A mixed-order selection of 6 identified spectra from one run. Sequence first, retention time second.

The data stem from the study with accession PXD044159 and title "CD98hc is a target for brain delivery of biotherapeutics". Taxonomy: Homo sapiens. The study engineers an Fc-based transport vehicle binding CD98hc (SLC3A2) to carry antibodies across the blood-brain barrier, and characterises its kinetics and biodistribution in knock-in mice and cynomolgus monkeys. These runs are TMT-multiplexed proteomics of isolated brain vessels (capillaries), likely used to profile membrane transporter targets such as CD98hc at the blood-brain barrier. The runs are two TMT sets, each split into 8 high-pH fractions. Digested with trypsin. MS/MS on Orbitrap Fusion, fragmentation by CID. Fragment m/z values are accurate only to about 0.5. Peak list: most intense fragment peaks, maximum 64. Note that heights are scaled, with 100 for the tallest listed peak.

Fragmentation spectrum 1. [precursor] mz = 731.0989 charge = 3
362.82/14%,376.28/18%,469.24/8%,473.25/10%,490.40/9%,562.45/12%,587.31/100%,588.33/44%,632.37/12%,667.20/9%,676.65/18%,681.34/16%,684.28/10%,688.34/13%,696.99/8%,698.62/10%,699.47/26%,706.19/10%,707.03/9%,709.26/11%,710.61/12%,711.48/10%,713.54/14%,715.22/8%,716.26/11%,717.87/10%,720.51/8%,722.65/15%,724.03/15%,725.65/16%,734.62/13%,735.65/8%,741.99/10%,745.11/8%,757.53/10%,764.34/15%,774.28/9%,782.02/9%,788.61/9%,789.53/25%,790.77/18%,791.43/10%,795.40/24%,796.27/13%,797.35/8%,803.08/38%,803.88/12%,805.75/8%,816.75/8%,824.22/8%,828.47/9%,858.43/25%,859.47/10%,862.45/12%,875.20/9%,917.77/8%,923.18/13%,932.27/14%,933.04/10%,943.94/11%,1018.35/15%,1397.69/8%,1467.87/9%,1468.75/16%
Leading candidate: [TMT6plex]-VLSVETPLSIQAHPNK[TMT6plex]
Estimated probability: 99%
Fragment matches: [(362.82, "y4^2+"), (376.28, "y1"), (473.25, "y2-17"), (490.40, "y2"), (562.45, "y8^2+"), (587.31, "y3"), (588.33, "y3 iso1"), (667.20, "y10^2+"), (717.87, "y11^2+"), (734.62, "b12^2+"), (757.53, "b5"), (795.40, "y5"), (796.27, "y5 iso1"), (803.08, "b13^2+"), (858.43, "b6"), (859.47, "b6 iso1"), (932.27, "y15^2+"), (1467.87, "b12")]
Eluted at 106.7 min

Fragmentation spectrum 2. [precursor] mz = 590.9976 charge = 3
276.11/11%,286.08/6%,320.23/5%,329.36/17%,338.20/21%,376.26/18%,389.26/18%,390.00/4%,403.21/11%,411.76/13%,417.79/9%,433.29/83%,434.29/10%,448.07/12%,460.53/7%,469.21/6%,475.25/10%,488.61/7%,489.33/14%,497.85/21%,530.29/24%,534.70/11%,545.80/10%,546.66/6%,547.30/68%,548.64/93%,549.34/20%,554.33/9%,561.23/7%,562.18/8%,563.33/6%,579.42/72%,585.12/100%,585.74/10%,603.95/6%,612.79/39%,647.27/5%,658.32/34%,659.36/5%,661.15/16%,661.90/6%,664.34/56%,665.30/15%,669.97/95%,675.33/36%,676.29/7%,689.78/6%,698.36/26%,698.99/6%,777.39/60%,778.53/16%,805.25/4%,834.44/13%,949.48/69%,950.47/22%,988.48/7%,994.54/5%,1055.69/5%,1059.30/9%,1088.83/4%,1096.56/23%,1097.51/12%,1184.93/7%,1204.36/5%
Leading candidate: [TMT6plex]-SFSIIGDFQNGK[TMT6plex]
Estimated probability: 99%
Fragment matches: [(276.11, "b3^2+"), (338.20, "y4^2+"), (376.26, "y1"), (389.26, "b5^2+"), (411.76, "y5^2+"), (417.79, "b6^2+"), (433.29, "y2"), (434.29, "y2 iso1"), (469.21, "y6^2+"), (475.25, "b7^2+"), (497.85, "y7^2+"), (530.29, "y3-17"), (547.30, "y3"), (548.64, "b8^2+"), (554.33, "y8^2+"), (585.12, "precursor-18^3+"), (603.95, "b9-18^2+"), (612.79, "b9^2+"), (658.32, "y4-17"), (659.36, "y4-17 iso1"), (664.34, "b4"), (665.30, "b4 iso1"), (669.97, "b10^2+"), (675.33, "y4"), (676.29, "y4 iso1"), (698.36, "b11^2+"), (777.39, "b5"), (778.53, "b5 iso1"), (834.44, "b6"), (949.48, "b7"), (950.47, "b7 iso1"), (994.54, "y7"), (1096.56, "b8"), (1097.51, "b8 iso1")]
Eluted at 127.6 min

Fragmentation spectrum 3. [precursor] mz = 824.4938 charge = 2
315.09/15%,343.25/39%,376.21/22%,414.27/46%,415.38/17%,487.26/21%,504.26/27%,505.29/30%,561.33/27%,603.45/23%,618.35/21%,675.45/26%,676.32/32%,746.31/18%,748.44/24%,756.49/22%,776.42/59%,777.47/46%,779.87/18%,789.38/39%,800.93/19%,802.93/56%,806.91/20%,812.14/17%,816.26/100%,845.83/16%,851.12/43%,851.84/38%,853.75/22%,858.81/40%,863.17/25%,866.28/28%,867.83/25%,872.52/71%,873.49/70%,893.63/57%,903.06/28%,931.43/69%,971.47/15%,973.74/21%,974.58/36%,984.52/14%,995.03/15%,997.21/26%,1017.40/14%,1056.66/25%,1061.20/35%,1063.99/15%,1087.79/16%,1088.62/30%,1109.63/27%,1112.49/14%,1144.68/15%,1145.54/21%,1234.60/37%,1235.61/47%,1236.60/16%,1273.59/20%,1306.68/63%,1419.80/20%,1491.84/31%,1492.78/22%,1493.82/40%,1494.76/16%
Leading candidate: [TMT6plex]-IAFNTPTAVQK[TMT6plex]
Estimated probability: 99%
Fragment matches: [(343.25, "b1"), (376.21, "y1"), (414.27, "b2"), (415.38, "b2 iso1"), (487.26, "y2-17 or y7^2+"), (504.26, "y2"), (561.33, "b3"), (603.45, "y3"), (618.35, "y9^2+"), (675.45, "b4"), (748.44, "a5"), (776.42, "b5"), (872.52, "y6"), (974.58, "b7"), (1144.68, "b9"), (1234.60, "y9")]
Eluted at 98.1 min

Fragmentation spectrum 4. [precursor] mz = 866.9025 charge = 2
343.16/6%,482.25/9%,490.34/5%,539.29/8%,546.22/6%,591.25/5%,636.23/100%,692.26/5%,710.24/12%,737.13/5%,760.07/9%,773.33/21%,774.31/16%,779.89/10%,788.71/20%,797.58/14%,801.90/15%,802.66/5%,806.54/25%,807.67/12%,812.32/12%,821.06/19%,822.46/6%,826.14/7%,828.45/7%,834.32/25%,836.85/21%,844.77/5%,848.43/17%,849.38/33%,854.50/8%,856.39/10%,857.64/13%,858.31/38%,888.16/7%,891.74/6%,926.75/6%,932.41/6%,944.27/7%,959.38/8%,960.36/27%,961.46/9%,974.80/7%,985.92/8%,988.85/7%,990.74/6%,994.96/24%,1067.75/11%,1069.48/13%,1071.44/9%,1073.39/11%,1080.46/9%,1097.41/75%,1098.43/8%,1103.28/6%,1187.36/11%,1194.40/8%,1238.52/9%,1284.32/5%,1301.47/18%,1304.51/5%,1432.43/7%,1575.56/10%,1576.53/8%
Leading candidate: [TMT6plex]-AMNNNWHPGC[Carbamidomethyl]FR
Estimated probability: 99%
Fragment matches: [(482.25, "y3"), (539.29, "y4"), (546.22, "b3"), (636.23, "y5"), (773.33, "y6"), (774.31, "b5"), (779.89, "b11^2+"), (858.31, "precursor-18^2+"), (932.41, "a6"), (959.38, "y7"), (960.36, "b6"), (961.46, "b6 iso1"), (1069.48, "a7"), (1073.39, "y8"), (1080.46, "b7-17"), (1097.41, "b7"), (1098.43, "b7 iso1"), (1187.36, "y9"), (1194.40, "b8"), (1301.47, "y10"), (1432.43, "y11")]
Eluted at 49.6 min

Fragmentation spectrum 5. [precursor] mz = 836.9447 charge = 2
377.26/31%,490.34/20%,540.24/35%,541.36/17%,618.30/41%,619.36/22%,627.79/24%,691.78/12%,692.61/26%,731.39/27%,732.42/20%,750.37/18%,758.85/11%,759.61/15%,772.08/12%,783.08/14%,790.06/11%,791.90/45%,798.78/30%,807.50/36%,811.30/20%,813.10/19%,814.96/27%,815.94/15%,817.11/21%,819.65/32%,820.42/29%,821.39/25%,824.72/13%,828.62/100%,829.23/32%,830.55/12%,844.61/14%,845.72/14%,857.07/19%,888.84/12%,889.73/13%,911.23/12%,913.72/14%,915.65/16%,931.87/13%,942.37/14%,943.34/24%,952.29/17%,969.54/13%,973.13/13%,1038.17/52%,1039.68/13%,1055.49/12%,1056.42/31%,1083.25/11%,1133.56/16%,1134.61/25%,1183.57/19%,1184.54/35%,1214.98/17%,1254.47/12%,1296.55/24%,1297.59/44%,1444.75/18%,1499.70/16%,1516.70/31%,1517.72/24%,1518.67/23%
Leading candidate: [TMT6plex]-FLQLLC[Carbamidomethyl]ENHNR
Estimated probability: 99%
Fragment matches: [(377.26, "b1"), (490.34, "b2"), (540.24, "y4"), (618.30, "b3"), (731.39, "b4"), (811.30, "y6-18"), (829.23, "y6"), (844.61, "b5"), (942.37, "y7"), (1055.49, "y8"), (1133.56, "b7"), (1183.57, "y9"), (1296.55, "y10")]
Eluted at 103.5 min

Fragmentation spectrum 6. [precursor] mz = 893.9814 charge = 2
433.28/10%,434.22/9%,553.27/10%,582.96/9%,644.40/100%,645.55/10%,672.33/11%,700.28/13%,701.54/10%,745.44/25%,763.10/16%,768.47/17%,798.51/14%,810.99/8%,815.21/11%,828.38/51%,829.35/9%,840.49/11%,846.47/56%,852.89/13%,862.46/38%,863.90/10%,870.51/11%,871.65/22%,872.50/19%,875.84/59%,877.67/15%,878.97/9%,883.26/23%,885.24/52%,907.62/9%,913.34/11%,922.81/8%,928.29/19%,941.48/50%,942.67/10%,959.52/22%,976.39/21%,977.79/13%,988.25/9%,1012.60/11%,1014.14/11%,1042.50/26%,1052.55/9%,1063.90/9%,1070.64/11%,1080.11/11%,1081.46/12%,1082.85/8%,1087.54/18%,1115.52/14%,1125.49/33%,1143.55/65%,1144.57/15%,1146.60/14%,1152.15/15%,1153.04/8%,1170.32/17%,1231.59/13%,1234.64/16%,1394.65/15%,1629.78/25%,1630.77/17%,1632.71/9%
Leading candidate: [TMT6plex]-YC[Carbamidomethyl]FQITTPNGK[TMT6plex]
Estimated probability: 99%
Fragment matches: [(433.28, "y2"), (553.27, "b2"), (644.40, "y4"), (645.55, "y4 iso1"), (672.33, "a3"), (700.28, "b3"), (745.44, "y5"), (828.38, "b4"), (829.35, "b4 iso1"), (846.47, "y6"), (885.24, "precursor-18^2+"), (941.48, "b5"), (942.67, "b5 iso1"), (959.52, "y7"), (1042.50, "b6"), (1087.54, "y8"), (1115.52, "a7"), (1125.49, "b7-18"), (1143.55, "b7"), (1144.57, "b7 iso1"), (1234.64, "y9"), (1394.65, "y10 or b10-17")]
Eluted at 97.7 min